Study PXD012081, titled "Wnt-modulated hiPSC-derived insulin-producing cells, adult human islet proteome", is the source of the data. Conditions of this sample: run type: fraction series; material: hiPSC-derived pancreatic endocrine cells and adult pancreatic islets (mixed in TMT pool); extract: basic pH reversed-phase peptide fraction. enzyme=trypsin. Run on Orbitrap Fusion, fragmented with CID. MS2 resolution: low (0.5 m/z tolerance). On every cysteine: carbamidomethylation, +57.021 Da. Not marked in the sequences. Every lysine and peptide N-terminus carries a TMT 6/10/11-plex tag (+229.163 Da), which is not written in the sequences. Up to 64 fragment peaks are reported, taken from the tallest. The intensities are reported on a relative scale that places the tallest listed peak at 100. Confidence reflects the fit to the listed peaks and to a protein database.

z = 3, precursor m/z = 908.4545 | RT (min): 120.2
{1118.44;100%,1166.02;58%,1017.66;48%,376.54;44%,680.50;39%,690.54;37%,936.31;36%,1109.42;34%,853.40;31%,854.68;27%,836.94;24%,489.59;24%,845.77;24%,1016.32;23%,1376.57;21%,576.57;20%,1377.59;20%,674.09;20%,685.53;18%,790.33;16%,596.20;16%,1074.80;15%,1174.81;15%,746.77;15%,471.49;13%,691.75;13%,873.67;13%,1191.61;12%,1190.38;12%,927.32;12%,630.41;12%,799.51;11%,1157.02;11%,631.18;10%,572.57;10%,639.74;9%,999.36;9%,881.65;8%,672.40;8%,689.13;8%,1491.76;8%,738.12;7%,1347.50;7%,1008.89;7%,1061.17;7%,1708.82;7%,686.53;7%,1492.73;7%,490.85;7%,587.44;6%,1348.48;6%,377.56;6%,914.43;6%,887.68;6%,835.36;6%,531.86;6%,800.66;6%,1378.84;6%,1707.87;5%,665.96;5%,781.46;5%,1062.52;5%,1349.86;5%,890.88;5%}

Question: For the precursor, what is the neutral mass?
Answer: Computed: 2722.342 Da. Method: (m/z − 1.00728) × 3.

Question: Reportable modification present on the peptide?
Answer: Yes, record oxidation on M7.

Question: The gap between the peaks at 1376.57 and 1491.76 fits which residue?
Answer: Subtraction gives 115.19, which matches the residue mass of aspartate (D) (115.03).

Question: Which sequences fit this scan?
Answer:
#1 QITLNDM(+15.99)ESVDSEYYNSLK | 0.99

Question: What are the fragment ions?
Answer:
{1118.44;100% b_17 2+,1166.02;58% b_18-H2O 2+,1017.66;48% b_15 2+,376.54;44% y_1,680.50;39% ?,690.54;37% y_4,936.31;36% b_14 2+,1109.42;34% b_17-H2O 2+,853.40;31% y_5,854.68;27% b_13 2+,836.94;24% ?,489.59;24% y_2,845.77;24% b_13-H2O 2+,1016.32;23% ?,1376.57;21% b_10,576.57;20% y_3,1377.59;20% b_10 M+1,674.09;20% ?,685.53;18% b_4,790.33;16% b_12 2+,596.20;16% b_8 2+,1074.80;15% b_16 2+,1174.81;15% b_18 2+ or y_18-H2O 2+,746.77;15% b_11 2+,471.49;13% b_2 or y_2-H2O,691.75;13% ?,873.67;13% ?,1191.61;12% ?,1190.38;12% ?,927.32;12% b_14-H2O 2+,630.41;12% b_9-H2O 2+,799.51;11% b_5,1157.02;11% ?,631.18;10% ?,572.57;10% b_3,639.74;9% b_9 2+,999.36;9% ?,881.65;8% ?,672.40;8% y_4-H2O,689.13;8% b_10 2+,1491.76;8% b_11,738.12;7% ?,1347.50;7% ?,1008.89;7% ?,1061.17;7% ?,1708.82;7% b_13 M+1,686.53;7% b_4 M+1,1492.73;7% b_11 M+1,490.85;7% ?,587.44;6% ?,1348.48;6% ?,377.56;6% y_1 M+1,914.43;6% b_6,887.68;6% ?,835.36;6% ?,531.86;6% ?,800.66;6% b_5 M+1,1378.84;6% ?,1707.87;5% b_13,665.96;5% ?,781.46;5% ?,1062.52;5% ?,1349.86;5% ?,890.88;5% ?}

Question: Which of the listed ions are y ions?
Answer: y1, y2, y3, y4 and y5.

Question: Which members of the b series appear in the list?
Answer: b3, b4, b5, b6, b8, b9, b10, b11, b12, b13, b14, b15, b16 and b17.

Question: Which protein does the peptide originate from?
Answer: E3 ubiquitin-protein ligase NEDD4-like (NEDD4L, Q96PU5), residues 743 to 761.

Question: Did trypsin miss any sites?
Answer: No missed cleavages.